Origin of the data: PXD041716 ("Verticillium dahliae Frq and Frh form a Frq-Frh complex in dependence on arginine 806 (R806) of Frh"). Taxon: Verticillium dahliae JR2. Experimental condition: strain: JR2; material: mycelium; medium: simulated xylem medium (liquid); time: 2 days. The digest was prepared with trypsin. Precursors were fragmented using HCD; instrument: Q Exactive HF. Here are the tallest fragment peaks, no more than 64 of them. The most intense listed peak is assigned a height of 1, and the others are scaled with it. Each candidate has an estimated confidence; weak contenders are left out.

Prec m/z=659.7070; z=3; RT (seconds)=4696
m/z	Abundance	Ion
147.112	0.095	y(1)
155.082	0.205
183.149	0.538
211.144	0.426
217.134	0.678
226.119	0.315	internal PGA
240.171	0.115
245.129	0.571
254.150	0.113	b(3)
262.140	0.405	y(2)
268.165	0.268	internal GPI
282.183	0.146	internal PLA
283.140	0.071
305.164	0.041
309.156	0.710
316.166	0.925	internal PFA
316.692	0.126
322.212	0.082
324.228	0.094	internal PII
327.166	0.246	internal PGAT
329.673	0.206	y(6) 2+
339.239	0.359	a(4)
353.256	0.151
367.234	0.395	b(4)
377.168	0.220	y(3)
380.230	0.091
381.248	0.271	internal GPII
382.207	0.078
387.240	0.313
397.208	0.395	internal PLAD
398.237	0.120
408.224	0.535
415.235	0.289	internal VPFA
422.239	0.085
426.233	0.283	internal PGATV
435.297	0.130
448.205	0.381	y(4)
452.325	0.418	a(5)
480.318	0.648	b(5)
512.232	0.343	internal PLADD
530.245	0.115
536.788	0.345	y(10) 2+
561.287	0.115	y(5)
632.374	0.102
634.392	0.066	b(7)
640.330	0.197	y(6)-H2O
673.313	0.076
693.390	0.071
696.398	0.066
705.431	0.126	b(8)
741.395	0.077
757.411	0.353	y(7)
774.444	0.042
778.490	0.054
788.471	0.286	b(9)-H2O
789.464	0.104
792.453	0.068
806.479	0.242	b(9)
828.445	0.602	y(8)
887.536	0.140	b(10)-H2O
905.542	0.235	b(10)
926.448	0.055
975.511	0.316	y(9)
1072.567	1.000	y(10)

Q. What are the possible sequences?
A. VGPIIPGATVPFAVPLADDK
ID confidence: almost certain, 99%

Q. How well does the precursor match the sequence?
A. We calculate m/z 659.7067, so the error is +0.5 ppm.

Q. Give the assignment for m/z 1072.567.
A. The peak at m/z 1072.567 comes from y(10), that is, the last 10 residues (PFAVPLADDK), charge 1+.

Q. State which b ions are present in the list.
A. b3, b4, b5, b7, b8, b9 and b10.